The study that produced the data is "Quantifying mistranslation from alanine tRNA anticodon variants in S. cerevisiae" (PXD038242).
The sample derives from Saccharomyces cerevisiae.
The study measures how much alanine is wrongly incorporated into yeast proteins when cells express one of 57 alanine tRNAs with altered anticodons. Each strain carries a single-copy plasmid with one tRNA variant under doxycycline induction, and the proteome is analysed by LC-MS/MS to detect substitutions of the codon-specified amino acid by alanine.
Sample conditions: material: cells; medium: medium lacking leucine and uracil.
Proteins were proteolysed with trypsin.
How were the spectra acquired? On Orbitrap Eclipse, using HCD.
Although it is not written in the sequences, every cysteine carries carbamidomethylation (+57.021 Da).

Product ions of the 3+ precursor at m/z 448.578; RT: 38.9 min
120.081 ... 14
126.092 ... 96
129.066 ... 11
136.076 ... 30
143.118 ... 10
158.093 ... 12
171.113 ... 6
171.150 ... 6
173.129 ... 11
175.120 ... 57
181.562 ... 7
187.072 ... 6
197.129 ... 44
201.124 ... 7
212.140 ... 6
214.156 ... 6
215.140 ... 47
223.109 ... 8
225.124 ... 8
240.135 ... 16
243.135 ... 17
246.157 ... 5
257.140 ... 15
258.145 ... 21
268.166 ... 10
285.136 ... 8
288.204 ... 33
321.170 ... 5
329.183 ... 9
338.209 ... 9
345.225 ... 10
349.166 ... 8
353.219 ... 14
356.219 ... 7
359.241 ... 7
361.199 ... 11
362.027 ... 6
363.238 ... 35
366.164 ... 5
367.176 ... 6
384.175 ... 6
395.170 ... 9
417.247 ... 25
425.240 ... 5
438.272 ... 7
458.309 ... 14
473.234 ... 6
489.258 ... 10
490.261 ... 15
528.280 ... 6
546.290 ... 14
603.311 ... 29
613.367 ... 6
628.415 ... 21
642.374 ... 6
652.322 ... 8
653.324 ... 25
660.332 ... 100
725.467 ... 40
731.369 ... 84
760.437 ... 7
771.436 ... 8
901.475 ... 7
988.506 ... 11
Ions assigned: 175.120 -> y1, 288.204 -> y2, 417.247 -> y3, 546.290 -> y4, 603.311 -> y5, 660.332 -> y6, 731.369 -> y7, 901.475 -> y8, 988.506 -> y9, 243.135 -> b2, 356.219 -> b3, 158.093 -> y1-NH3, 528.280 -> y4-H2O, 225.124 -> b2-H2O, 338.209 -> b3-H2O, 425.240 -> b4-H2O, 215.140 -> a2, 129.066 -> internal-AG, 173.129 -> internal-IS-CO, 187.072 -> internal-GE, 201.124 -> internal-IS, 240.135 -> internal-SK[Acetyl]-H2O, 258.145 -> internal-SK[Acetyl], 329.183 -> internal-SK[Acetyl]A, 126.092 -> K(ac)-NH3 immonium, 143.118 -> K(ac) immonium
Proposed sequence: EIISK[Acetyl]AGGEEIR
Reliability: high
Mods: acetylation on K5 | Chemical formula: C57H98N16O21 | Protein match: Protein SCP160 (SCP160, P06105) | Position in protein: 886-897 | Residues the ladder does not order: E1-I2